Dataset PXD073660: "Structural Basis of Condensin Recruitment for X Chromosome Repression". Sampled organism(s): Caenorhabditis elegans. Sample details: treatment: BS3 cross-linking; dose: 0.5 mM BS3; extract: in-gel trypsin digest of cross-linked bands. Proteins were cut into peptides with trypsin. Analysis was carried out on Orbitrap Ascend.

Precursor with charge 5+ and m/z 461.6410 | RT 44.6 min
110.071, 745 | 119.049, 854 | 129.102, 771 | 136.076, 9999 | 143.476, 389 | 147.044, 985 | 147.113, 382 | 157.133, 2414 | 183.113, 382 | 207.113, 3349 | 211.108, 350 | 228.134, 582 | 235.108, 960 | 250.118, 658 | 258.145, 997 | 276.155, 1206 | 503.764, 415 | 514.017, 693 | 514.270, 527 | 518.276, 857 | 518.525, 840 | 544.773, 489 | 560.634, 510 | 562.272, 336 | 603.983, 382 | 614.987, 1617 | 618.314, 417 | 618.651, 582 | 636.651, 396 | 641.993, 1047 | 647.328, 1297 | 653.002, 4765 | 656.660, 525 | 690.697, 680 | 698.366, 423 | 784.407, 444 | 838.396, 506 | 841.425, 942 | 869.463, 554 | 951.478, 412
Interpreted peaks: 147.113 [y1 +K]; 276.155 [y2 +E]; 838.396 [y6]; 951.478 [y7 +I]; 544.773 [y8²⁺ +H]; 698.366 [y11²⁺ +PPL]; 560.634 [y13³⁺ +QR]; 614.987 [y14³⁺ +Y]; 653.002 [y15³⁺ +N]; 690.697 [y16³⁺ +L]; 235.108 [b2 +YA]; 503.764 [b8²⁺]; 129.102 [y1-H2O]; 258.145 [y2-H2O]; 207.113 [a2]; 228.134 [LN internal]; 562.272 [NYQR internal]; 110.071 [immonium H]; 136.076 [immonium Y]
Top hit: YALNYQRPPLHIDK[Carbamidomethyl]FDEK
Estimated probability: 40%
Alternative assignments: YALNYQRPPLHID[Carbamidomethyl]KFDEK 15%; YALNYQRPPLHIDKFD[Carbamidomethyl]EK 15%; another sequence or form 30%
Too few site-determining ions to place the modification firmly.
Observed mass: 2303.169 Da